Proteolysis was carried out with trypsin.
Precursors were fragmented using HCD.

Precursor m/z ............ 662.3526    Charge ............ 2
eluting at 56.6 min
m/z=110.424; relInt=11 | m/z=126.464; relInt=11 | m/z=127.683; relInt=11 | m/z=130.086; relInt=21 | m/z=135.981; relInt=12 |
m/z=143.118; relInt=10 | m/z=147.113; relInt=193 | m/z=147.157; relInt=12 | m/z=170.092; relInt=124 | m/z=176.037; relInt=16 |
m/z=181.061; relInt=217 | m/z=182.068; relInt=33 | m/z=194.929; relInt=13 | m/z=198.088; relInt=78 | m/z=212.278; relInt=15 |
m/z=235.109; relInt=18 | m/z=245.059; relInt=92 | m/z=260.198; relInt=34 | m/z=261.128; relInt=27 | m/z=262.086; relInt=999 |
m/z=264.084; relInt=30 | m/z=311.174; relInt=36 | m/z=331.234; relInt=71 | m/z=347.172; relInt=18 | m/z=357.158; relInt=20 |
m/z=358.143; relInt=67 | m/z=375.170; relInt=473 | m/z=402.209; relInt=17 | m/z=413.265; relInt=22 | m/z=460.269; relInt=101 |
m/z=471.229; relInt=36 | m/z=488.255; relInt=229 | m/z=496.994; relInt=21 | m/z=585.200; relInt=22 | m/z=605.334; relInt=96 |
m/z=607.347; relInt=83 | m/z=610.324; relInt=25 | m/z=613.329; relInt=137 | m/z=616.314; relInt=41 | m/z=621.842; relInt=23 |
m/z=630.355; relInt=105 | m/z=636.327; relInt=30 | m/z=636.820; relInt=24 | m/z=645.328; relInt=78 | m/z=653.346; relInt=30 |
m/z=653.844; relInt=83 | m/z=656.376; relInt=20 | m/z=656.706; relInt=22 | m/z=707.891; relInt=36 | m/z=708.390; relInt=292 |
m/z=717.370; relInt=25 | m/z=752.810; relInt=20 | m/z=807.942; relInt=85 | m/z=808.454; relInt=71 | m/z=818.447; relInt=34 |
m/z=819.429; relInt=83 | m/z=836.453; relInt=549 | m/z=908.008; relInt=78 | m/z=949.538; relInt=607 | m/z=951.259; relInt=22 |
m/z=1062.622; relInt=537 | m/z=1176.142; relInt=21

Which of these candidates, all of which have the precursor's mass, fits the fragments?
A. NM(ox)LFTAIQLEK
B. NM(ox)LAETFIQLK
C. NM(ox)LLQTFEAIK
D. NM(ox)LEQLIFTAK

(C)

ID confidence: very strong
Labelled peaks:
b2: 262.09
y8: 949.54
y7: 836.45
y9: 1062.62
b3: 375.17
y6: 708.39
b4: 488.26
y1: 147.11
precursor-CH4SO^2: 630.36
y10^2: 605.33
b2-NH3: 245.06
precursor-NH3^2: 653.84
y5: 607.35
y7-NH3: 819.43
b2-CH4SO: 198.09
y3: 331.23
b3-NH3: 358.14
b5: 616.31
b4-NH3: 471.23
b3-CH4SO: 311.17
y2: 260.20
y7-H2O: 818.45
precursor-H2O^2: 653.35
int M(ox)L: 261.13
y1-NH3: 130.09
b3-H2O: 357.16
a3: 347.17